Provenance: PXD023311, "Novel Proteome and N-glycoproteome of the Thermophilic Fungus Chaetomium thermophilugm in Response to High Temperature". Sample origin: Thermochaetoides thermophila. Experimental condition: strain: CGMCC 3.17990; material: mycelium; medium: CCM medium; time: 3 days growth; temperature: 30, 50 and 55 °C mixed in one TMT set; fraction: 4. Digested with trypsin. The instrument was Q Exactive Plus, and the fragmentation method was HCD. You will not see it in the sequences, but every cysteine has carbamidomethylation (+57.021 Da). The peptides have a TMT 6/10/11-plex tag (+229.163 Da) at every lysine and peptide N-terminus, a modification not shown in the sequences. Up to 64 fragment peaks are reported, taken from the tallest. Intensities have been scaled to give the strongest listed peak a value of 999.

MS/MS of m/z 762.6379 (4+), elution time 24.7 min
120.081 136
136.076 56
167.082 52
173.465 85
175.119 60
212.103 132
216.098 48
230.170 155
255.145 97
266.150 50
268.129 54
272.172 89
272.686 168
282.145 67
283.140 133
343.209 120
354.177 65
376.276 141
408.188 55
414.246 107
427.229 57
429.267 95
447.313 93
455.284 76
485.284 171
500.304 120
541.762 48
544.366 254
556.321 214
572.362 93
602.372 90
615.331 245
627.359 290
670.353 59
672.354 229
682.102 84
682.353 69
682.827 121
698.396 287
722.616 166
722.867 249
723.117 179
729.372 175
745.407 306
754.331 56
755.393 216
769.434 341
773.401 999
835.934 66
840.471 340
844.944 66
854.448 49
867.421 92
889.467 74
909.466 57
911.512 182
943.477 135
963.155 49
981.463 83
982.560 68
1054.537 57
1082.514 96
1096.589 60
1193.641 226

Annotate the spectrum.
175.119	y1+
212.103	internal PN
216.098	internal NT
230.170	tag ion
255.145	y2-NH3+
272.172	y2+
282.145	internal PPS
283.140	internal PNA
343.209	y3+
354.177	internal PNAA
414.246	y4+
429.267	b3+
485.284	y5+
500.304	b4+
556.321	y6+
615.331	b5+
627.359	y7+
672.354	b6+
698.396	y8+
745.407	a7+
755.393	b7-H2O+
769.434	y9+
773.401	b7+
840.471	y10+
911.512	y11+
1054.537	b10+
1096.589	y13+
1193.641	y14+

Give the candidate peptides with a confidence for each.
AGAAN(+0.98)GTPPSSGPSSGINTPNAAAAAAAAAAPR (firm, 99%)

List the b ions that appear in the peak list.
b3, b4, b5, b6, b7 and b10.